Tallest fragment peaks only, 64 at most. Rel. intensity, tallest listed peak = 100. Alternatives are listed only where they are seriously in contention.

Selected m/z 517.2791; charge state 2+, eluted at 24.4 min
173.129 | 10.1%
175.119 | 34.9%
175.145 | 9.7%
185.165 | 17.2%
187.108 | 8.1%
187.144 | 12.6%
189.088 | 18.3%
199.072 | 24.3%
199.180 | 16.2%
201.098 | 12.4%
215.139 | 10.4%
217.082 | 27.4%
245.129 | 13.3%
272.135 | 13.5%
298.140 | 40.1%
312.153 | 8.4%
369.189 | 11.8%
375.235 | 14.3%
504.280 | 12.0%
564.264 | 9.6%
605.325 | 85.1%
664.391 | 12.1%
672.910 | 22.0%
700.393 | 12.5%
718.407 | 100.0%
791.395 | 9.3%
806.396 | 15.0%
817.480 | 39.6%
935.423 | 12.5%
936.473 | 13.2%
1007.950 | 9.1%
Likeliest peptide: DTVLTEISR
Match confidence: 0.99
Share of listed intensity explained: 68%
Precursor neutral mass: 1032.544 Da
Stretches of unproven order: D1-T2, I7-S8
Peak labels: 175.119 y1+ +R, 375.235 y3+ +IS, 504.280 y4+ +E, 605.325 y5+ +T, 718.407 y6+ +L, 817.480 y7+ +V, 217.082 b2+ +DT, 245.129 y2-NH3+, 700.393 y6-H2O+, 199.072 b2-H2O+, 298.140 b3-H2O+, 189.088 a2+, 187.144 internal-LT-CO, 215.139 internal-LT

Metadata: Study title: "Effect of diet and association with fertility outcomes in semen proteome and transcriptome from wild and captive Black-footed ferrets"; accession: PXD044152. Species: Mustela nigripes. The sample: material: semen (pooled by diet group); method: C18 nanoLC 60 min, Orbitrap Exploris 480, data-dependent acquisition. The digest was prepared with trypsin.